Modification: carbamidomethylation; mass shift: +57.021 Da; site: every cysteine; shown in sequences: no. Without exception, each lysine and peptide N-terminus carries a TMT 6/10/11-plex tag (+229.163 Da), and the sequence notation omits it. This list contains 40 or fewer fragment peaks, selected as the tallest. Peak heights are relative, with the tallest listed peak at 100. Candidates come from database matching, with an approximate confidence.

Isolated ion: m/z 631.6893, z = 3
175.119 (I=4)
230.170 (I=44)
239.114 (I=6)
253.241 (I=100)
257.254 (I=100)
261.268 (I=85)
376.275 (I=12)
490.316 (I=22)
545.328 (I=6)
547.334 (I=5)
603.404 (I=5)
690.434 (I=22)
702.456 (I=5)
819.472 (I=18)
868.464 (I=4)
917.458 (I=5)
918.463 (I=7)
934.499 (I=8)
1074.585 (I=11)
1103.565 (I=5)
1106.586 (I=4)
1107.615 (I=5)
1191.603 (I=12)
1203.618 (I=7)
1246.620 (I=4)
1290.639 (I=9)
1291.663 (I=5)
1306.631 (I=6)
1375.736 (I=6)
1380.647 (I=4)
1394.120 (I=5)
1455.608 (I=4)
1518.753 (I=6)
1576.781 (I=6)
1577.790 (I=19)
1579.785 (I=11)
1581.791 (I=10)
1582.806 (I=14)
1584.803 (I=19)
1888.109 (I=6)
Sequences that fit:
  KDQEDESLNK: almost certain
Modified residues: only the fixed ones | Molecular formula: C72[13C]12H140N17[15N]3O28 | Calculated monoisotopic mass: 1892.0460 Da | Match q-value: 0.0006 | Order taken from the database: Q3-E4
Labelled peaks:
- 230.170: cleaved tag
- 490.316: y2
- 690.434: y4
- 819.472: y5
- 376.275: y1
- 1191.603: y8
- 1074.585: b5
- 1290.639: b7
- 934.499: y6
- 1203.618: b6
- 1306.631: y9
- 702.456: b2
- 603.404: y3

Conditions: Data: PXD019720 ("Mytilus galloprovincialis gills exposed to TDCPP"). Source organism: Mytilus galloprovincialis. The sample: run type: fraction series; material: gills; mixed conditions: control, solvent control (acetone) and TDCPP 10 µg/L at 7 and 28 days; extract: high pH reversed-phase peptide fraction; fraction: fraction 3. Enzyme: trypsin. The instrument in this experiment was LTQ Orbitrap Elite.